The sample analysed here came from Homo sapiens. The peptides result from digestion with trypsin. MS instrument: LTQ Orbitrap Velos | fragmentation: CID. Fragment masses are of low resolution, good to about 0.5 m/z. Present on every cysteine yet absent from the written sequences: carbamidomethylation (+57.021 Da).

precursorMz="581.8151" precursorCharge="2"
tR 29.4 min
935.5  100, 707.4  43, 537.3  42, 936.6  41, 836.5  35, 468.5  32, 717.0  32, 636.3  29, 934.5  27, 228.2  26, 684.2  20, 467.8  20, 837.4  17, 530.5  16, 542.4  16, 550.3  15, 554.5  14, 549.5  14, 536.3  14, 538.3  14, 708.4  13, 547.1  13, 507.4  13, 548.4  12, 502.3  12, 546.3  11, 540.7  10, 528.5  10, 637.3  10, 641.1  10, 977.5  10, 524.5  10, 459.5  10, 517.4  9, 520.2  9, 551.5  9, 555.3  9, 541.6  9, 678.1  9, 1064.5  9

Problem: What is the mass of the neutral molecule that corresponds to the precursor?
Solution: 1161.616 Da, obtained as 2 × (m/z − 1.00728).

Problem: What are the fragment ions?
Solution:
m/z 537.3: y4
m/z 636.3: y5
m/z 707.4: y6
m/z 836.5: y7
m/z 935.5: y8
m/z 468.5: y8^2
m/z 228.2: b2
m/z 520.2: y4-NH3
m/z 538.3: y4 13C
m/z 637.3: y5 13C
m/z 708.4: y6 13C
m/z 837.4: y7 13C
m/z 936.6: y8 13C

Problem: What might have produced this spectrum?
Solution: LNVEAVNTHR[+10.0083] - near certain, 99%

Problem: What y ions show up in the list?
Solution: y4, y5, y6, y7 and y8.